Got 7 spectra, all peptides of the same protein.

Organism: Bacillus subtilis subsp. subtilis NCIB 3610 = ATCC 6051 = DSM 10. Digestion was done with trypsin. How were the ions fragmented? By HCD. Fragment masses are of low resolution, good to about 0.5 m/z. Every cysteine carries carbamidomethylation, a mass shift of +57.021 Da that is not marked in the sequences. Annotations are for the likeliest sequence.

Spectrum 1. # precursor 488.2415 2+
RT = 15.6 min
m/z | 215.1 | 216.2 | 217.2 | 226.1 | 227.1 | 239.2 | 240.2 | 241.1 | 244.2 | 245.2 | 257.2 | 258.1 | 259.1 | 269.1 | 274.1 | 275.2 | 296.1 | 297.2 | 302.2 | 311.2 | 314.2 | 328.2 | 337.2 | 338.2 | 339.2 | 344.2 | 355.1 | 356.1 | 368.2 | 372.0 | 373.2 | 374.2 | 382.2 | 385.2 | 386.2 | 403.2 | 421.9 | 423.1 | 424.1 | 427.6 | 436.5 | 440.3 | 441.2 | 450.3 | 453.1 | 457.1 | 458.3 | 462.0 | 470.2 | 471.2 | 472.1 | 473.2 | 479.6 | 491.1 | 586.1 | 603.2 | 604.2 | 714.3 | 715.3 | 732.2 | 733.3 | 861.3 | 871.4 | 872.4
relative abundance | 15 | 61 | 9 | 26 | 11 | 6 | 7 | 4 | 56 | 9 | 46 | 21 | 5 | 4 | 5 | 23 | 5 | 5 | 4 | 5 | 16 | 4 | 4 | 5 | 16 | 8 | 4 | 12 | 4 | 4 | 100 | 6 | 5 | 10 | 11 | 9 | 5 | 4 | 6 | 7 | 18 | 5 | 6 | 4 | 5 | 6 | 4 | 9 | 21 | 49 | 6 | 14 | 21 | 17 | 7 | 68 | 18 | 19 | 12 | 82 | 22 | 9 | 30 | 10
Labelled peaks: 216.2 a2 | 226.1 b2-H2O | 244.2 b2 | 257.2 y2-H2O | 275.2 y2 | 302.2 y5 2+ | 355.1 b3-H2O | 356.1 b3-NH3 | 373.2 b3 | 374.2 b3 iso1 | 385.2 y3-H2O | 386.2 y3-NH3 | 403.2 y3 | 473.2 y4-NH3 | 479.6 prec-H2O 2+ | 603.2 y5 | 604.2 y5 iso1 | 714.3 y6-H2O | 732.2 y6 | 733.3 y6 iso1 | 861.3 y7
Proposed sequence: NEEISQQK (0.99)

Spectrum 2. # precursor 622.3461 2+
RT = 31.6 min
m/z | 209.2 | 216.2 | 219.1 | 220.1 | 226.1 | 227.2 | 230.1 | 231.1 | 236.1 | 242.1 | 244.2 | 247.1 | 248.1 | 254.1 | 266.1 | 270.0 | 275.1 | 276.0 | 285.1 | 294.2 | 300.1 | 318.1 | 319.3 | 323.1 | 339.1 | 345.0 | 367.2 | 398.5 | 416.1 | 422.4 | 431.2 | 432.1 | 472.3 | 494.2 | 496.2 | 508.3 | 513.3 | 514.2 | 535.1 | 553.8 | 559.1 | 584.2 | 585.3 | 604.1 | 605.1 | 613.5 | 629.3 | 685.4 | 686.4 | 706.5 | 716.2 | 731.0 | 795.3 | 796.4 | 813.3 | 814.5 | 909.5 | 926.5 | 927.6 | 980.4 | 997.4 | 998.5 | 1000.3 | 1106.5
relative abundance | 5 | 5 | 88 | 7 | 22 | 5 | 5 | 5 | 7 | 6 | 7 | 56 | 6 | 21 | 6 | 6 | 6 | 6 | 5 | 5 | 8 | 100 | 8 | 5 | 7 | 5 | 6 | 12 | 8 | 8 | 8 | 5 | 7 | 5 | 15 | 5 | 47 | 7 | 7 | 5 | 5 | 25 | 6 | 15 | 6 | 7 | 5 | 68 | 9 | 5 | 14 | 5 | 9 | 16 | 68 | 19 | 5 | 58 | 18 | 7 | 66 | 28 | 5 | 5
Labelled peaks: 219.1 a2 | 247.1 b2 | 300.1 b3-H2O | 318.1 b3 | 416.1 y3 | 431.2 b4 | 496.2 y4-NH3 | 513.3 y4 | 514.2 y4 iso1 | 584.2 y5 | 585.3 y5 iso1 | 685.4 y6 | 686.4 y6 iso1 | 795.3 y7-H2O | 796.4 y7-NH3 | 813.3 y7 | 814.5 y7 iso1 | 909.5 y8-NH3 | 926.5 y8 | 927.6 y8 iso1 | 997.4 y9 | 998.5 y9 iso1
Proposed sequence: M[Oxidation]VALQTAPQIR (0.99)

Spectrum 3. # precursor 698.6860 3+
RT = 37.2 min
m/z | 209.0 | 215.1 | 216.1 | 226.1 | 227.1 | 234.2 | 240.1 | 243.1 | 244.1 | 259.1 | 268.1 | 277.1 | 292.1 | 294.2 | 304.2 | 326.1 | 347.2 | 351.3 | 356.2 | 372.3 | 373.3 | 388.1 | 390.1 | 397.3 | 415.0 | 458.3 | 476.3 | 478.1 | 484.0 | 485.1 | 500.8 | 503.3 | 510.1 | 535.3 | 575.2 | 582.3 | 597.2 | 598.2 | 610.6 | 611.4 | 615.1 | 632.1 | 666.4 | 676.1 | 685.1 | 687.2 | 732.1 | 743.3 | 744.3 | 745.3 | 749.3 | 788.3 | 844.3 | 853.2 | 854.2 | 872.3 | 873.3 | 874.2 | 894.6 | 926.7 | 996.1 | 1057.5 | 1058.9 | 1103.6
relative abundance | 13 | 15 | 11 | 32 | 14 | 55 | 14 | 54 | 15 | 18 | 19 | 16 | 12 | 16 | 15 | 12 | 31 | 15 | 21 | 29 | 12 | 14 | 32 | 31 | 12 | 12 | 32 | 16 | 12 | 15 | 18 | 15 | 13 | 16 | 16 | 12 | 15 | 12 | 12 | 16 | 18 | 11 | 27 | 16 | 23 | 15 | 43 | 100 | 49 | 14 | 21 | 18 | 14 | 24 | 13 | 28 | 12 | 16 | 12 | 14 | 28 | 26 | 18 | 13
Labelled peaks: 215.1 a2 | 226.1 b2-NH3 | 234.2 y2 | 243.1 b2 | 347.2 y3 | 372.3 y7 2+ | 390.1 b3 | 458.3 y4-H2O | 476.3 y4 | 500.8 y9 2+ | 575.2 y5 | 732.1 y13 2+ | 743.3 y7 | 744.3 y7 iso1 | 788.3 y14 2+ | 853.2 y15 2+ | 872.3 y8 | 873.3 y8 iso1 | 874.2 b7 or b15 2+ | 926.7 y16 2+ | 1057.5 y10
Proposed sequence: NQM[Oxidation]ELLEYGKEPAVEISK (0.99)

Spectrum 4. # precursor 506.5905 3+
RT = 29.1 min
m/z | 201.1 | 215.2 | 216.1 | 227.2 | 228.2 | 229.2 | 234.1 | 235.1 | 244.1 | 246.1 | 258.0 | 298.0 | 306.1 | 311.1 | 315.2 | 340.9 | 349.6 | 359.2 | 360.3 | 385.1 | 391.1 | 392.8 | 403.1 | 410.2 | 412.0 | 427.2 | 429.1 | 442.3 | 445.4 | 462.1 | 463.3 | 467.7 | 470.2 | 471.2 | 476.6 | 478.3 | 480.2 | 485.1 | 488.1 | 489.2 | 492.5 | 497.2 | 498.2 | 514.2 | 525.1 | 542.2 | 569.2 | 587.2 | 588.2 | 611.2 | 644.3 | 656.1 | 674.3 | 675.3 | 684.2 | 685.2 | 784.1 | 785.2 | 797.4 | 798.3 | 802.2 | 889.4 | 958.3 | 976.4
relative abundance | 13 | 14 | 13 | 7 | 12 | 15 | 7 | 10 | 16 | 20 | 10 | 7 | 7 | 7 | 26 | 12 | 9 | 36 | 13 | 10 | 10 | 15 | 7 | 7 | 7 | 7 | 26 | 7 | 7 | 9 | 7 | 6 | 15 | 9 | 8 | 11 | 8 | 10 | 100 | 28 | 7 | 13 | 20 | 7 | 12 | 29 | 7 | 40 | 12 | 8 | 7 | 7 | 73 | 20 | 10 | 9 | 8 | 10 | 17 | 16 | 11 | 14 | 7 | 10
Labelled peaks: 246.1 y2 | 298.0 b3-NH3 | 315.2 b3 or b6 2+ | 349.6 b7-H2O 2+ | 359.2 y3 | 392.8 y7-H2O 2+ | 412.0 b4-NH3 | 429.1 b4 | 445.4 y8 2+ | 470.2 y4-H2O | 488.1 y4 | 489.2 y4 iso1 | 514.2 a5 | 542.2 b5 | 569.2 y5-H2O | 587.2 y5 | 588.2 y5 iso1 | 611.2 b6-H2O | 674.3 y6 | 675.3 y6 iso1 | 889.4 y8 | 976.4 y9
Proposed sequence: NAENISSQSVEIAR (0.99)

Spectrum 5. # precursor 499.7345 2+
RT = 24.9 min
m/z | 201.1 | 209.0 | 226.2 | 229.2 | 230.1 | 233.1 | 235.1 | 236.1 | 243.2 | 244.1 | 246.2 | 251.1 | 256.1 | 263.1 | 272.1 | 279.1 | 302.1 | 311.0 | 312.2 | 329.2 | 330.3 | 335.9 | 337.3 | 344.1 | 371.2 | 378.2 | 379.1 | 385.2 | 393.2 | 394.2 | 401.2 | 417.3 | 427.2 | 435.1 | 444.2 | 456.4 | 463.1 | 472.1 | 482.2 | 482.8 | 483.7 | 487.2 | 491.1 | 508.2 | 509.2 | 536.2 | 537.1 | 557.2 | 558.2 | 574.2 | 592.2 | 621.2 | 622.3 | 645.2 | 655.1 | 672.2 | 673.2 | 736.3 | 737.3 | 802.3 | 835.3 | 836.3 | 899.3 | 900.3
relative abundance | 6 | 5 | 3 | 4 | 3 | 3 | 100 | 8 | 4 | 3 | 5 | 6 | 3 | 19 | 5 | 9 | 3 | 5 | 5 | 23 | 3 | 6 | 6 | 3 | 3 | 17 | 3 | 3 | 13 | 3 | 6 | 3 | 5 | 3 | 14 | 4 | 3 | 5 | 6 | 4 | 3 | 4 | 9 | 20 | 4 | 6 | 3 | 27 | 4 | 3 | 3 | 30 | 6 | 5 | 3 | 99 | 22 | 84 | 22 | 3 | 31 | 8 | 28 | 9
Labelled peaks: 235.1 a2 | 246.2 y2 | 263.1 b2 | 378.2 b3 | 379.1 b3 iso1 | 393.2 y3 | 394.2 y3 iso1 | 508.2 y4 | 509.2 y4 iso1 | 621.2 y5 | 622.3 y5 iso1 | 736.3 y6 | 737.3 y6 iso1 | 899.3 y7 | 900.3 y7 iso1
Proposed sequence: VYDLDM[Oxidation]AR (0.99)

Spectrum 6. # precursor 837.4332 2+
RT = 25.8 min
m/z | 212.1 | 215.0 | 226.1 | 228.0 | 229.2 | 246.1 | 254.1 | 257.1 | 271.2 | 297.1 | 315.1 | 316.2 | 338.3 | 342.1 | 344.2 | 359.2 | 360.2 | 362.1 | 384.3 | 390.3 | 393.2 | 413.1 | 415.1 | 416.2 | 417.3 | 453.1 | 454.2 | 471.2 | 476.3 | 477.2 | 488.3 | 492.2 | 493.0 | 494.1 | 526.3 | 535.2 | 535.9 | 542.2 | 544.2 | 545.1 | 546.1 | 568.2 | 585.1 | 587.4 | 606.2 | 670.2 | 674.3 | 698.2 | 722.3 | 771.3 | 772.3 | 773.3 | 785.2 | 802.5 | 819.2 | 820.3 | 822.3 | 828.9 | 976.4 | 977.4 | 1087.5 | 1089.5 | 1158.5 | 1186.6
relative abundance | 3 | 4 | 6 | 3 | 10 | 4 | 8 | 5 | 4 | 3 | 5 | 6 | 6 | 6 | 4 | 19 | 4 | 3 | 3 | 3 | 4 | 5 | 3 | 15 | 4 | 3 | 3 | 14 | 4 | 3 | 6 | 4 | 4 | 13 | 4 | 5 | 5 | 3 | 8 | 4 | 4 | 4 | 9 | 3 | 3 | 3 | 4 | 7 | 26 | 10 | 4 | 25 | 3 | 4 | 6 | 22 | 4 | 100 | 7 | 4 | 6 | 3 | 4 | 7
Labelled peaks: 228.0 y2-H2O | 229.2 y2-NH3 | 246.1 y2 | 254.1 b2-NH3 | 271.2 b2 | 342.1 b3 | 359.2 y3 | 360.2 y3 iso1 | 453.1 b4-H2O | 454.2 b4-NH3 | 471.2 b4 | 488.3 y4 | 544.2 b10 2+ | 568.2 b5-NH3 | 587.4 y5 | 674.3 y6 | 698.2 b6 | 802.5 y7 | 976.4 y9 | 977.4 y9 iso1 | 1087.5 b10 | 1089.5 y10 | 1158.5 a11
Proposed sequence: RNAENISSQSVEIAR (0.99)

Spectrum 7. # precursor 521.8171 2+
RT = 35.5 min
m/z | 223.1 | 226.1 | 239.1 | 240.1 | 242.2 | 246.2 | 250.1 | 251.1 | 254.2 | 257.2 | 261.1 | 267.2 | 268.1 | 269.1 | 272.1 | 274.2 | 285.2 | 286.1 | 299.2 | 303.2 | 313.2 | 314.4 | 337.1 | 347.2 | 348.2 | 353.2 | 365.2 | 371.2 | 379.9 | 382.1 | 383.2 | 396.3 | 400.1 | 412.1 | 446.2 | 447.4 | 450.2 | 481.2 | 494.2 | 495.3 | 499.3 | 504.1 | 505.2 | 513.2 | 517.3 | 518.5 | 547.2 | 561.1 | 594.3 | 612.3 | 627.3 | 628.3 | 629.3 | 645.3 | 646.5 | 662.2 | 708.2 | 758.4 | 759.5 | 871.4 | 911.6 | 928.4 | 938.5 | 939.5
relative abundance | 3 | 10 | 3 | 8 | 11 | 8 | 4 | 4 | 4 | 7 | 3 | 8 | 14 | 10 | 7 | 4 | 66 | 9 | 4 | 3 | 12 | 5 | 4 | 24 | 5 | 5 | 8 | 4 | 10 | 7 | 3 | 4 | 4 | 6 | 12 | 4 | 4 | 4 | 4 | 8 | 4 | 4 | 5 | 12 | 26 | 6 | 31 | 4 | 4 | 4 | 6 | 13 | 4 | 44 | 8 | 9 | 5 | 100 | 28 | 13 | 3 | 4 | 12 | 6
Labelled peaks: 246.2 y2 | 257.2 a3 | 267.2 b3-H2O | 268.1 b3-NH3 | 285.2 b3 | 347.2 y3 | 379.9 y7 2+ | 446.2 y4 | 499.3 y5-H2O | 517.3 y5 | 518.5 y5 iso1 | 627.3 y6-H2O | 628.3 y6-NH3 | 629.3 y6-NH3 iso1 | 645.3 y6 | 646.5 y6 iso1 | 758.4 y7 | 759.5 y7 iso1 | 871.4 y8 | 911.6 y9-NH3 | 928.4 y9
Proposed sequence: NGIIQAVTVK (0.99)

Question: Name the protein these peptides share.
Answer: Uncharacterized protein YceH (yceH, O34833).

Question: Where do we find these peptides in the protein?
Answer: NEEISQQK (14-21), NQMELLEYGKEPAVEISK (46-63), VYDLDMAR (216-223), MVALQTAPQIR (224-234), NGIIQAVTVK (260-269), RNAENISSQSVEIAR (291-305), NAENISSQSVEIAR (292-305).

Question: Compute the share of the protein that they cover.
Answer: 19% (70 of 363 residues).